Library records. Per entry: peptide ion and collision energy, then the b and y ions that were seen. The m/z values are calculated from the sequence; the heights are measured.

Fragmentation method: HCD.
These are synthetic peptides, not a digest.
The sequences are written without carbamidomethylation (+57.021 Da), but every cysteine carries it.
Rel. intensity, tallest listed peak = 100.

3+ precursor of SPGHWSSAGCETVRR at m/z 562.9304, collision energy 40
175.119=44% y1
185.092=9% b2
242.114=4% b3
266.172=6% y4^2
331.220=1% y2
379.172=8% b4
410.708=2% y6^2
430.288=1% y3
439.219=4% y7^2
474.738=9% y8^2
518.254=15% y9^2
531.336=4% y4
561.770=74% y10^2
565.252=3% b5
654.809=100% y11^2
660.379=1% y5
723.339=11% y12^2
751.849=23% y13^2
800.376=1% y14^2
820.409=1% y6
877.431=2% y7
1035.500=1% y9
1122.532=3% y10

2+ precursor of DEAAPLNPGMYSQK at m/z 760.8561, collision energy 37
147.113=7% y1
245.077=100% b2
275.171=2% y2
316.114=53% b3
362.203=12% y3
387.151=4% b4
405.694=2% y7^2
525.267=11% y4
656.307=5% y5
713.329=5% y6
810.381=56% y7
924.424=13% y8
1037.508=4% y9
1134.561=16% y10
1205.598=1% y11

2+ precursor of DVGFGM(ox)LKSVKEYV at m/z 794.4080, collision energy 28
118.086=16% y1
215.103=40% b2
272.124=58% b3
281.150=68% y2
410.192=11% y3
419.193=11% b4
476.214=8% b5
538.287=46% y4
556.805=4% y9^2
585.315=15% y10^2
589.816=9% b11^2
623.249=10% b6
637.356=8% y5
654.337=100% b12^2
658.850=20% y11^2
687.360=79% y12^2
724.388=23% y6
735.869=65% b13^2
736.895=31% y13^2
852.483=19% y7
864.428=6% b8
951.460=11% b9
965.567=11% y8
1050.529=25% b10
1112.602=6% y9
1169.623=19% y10
1178.624=11% b11
1307.666=9% b12
1373.713=7% y12

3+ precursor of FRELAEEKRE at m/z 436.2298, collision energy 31
148.060=72% y1
216.632=20% y3^2
217.113=8% b3^2
281.153=52% y4^2
304.162=27% y2
345.674=9% y5^2
381.193=22% y6^2
432.257=85% y3
433.219=72% b3
502.256=17% y8^2
546.303=92% b4
561.299=96% y4
580.307=24% y9^2
617.341=100% b5
690.342=82% y5
746.383=74% b6
761.379=26% y6
875.426=11% b7

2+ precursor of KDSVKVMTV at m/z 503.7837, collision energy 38
118.086=31% y1
219.134=100% y2
244.129=36% b2
329.200=3% b6^2
331.161=8% b3
350.174=8% y3
430.230=47% b4
445.244=3% b8^2
558.325=36% b5
577.338=25% y5
657.393=25% b6
763.438=8% y7
788.433=17% b7
878.465=11% y8
889.481=6% b8

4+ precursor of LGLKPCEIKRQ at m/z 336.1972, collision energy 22
171.113=2% b2
272.682=5% y4^2
353.531=3% y8^3
391.225=4% y9^3
410.233=100% y10^3
417.219=1% y6^2
431.272=3% y3
465.745=32% y7^2
529.792=18% y8^2